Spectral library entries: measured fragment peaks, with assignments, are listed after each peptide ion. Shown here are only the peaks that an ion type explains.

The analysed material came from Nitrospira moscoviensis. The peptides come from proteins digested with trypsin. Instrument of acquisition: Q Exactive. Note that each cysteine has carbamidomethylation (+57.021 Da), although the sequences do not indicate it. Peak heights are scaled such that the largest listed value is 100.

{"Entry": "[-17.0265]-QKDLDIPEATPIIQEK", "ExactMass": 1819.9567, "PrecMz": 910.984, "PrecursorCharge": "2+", "mz": [1125.609, 583.270, 727.431, 468.241, 355.160, 240.134, 581.330, 696.357, 668.359, 344.145, 399.187, 129.102, 517.296, 404.213, 337.147, 565.261, 452.286, 1107.595, 387.186, 386.202, 609.319, 440.247, 828.477, 1238.690, 211.143, 450.233, 276.153], "intensity": [100, 68, 53, 47, 37, 30, 21, 20, 19, 18, 17, 16, 16, 16, 14, 13, 12, 12, 11, 11, 10, 9, 9, 8, 8, 8, 7], "annotation": ["y10", "b5", "y6", "b4", "b3", "b2", "internal PIIQE", "b6", "y12-H2O 2+", "internal DLD", "internal PEAT", "y1-H2O", "y4", "y3", "b3-H2O", "b5-H2O", "internal PIIQ", "y10-H2O", "y3-NH3", "y3-H2O", "internal PEATPI", "a4", "y7", "y11", "internal IP", "b4-H2O", "y2"]}
Reliability: 99%